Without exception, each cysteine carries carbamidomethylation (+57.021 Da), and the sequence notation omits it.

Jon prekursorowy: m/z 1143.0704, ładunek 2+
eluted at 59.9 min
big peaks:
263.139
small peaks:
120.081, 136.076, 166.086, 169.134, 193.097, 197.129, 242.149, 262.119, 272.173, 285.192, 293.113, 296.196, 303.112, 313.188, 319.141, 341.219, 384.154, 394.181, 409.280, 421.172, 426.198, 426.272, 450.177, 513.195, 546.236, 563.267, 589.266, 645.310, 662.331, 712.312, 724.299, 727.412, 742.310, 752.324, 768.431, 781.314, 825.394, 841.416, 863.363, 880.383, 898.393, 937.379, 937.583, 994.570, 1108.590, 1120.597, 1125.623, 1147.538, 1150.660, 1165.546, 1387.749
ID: GYYEQTGVGPLPVVLFNGMPF, 99%
Monoisotopic mass: 2284.1238 Da
Intensity explained: 79%
Protein match: UDP-glucose:glycoprotein glucosyltransferase 1 (UGGT1, Q9NYU2)
Location: 621-641
Protein's organism: Homo sapiens
Measured neutral mass: 2284.126 Da
Order not fixed by the main ion series: G1-Y3, Q5-T6, G7-V8, G9-L11, P12-V14, F16-G18
Ion assignments:
mz,ion
120.081,imm F
136.076,imm Y
166.086,y1
169.134,internal PV-CO
193.097,a2
197.129,internal PV
262.119,internal FN
263.139,y2
293.113,internal YE
296.196,internal PVV
303.112,internal NGM
319.141,internal FNG
384.154,b3
394.181,y3
409.280,internal LPVV
421.172,internal YEQ
450.177,internal FNGM
513.195,b4
712.312,y6
724.299,b6-H2O
742.310,b6
781.314,b7-H2O
825.394,y7
880.383,b8-H2O
898.393,b8
1120.597,y10
1147.538,b11-H2O
1165.546,b11
1387.749,y13

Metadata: Taxonomy: Homo sapiens. The peptide ions were fragmented by HCD.